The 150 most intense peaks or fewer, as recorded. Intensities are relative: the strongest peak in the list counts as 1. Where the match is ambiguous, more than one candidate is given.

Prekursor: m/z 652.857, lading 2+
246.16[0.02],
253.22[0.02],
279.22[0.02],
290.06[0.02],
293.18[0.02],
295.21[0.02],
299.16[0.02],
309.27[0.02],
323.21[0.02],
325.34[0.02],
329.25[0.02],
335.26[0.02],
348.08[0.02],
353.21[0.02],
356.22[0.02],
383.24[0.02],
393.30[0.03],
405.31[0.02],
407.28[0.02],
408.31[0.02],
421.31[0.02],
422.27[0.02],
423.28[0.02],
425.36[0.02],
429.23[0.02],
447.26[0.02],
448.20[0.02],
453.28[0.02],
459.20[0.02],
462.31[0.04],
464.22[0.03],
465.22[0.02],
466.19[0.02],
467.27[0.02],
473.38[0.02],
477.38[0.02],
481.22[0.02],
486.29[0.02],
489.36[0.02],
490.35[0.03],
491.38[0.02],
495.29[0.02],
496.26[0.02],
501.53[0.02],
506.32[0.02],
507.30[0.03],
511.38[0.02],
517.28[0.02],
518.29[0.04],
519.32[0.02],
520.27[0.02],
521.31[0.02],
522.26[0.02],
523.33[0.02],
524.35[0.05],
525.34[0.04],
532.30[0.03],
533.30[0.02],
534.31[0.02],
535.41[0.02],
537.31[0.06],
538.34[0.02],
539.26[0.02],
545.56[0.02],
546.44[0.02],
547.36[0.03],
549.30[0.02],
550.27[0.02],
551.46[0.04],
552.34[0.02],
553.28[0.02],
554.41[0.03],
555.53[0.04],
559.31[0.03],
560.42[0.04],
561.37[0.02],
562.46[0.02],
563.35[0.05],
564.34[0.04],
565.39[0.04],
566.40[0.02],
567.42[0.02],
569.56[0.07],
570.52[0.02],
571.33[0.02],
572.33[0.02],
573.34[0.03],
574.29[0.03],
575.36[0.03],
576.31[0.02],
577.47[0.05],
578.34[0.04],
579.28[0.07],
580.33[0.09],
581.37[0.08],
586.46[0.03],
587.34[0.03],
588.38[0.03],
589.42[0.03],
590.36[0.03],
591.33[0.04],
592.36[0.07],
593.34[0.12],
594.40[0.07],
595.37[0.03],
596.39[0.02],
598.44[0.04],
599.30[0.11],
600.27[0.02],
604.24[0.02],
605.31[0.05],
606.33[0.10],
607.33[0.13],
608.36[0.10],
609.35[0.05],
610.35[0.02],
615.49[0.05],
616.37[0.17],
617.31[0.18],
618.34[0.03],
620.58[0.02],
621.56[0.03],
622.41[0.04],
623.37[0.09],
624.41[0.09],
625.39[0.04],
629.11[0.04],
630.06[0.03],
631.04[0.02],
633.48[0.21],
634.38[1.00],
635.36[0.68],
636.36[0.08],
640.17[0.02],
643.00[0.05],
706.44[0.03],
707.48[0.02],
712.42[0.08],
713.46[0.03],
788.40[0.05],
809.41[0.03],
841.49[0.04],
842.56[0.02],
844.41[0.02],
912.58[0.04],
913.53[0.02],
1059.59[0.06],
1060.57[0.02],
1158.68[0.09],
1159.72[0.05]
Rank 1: VKEEIIEAFVQ
Reliability: 75%
Measured neutral mass: 1303.699 Da
Fragment annotation: 246.16 -> y2, 393.30 -> y3, 447.26 -> y4-NH3, 464.22 -> y4, 593.34 -> y5, 599.30 -> b5, 600.27 -> b5 M+1, 706.44 -> y6, 712.42 -> b6, 713.46 -> b6 M+1, 841.49 -> b7, 842.56 -> b7 M+1, 912.58 -> b8, 913.53 -> b8 M+1, 1158.68 -> b10, 1159.72 -> b10 M+1

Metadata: The sample was taken from Homo sapiens. Sample details: material: carotid atherosclerotic plaque tissue; clinical group: carotid atherosclerosis; method: SDS-PAGE in-gel tryptic digest, label-free LC-MS/MS; fraction: gel band 11. The peptides come from proteins digested with trypsin. Fragmentation by CID. Fragments were measured at unit resolution, so match them within 0.5 m/z.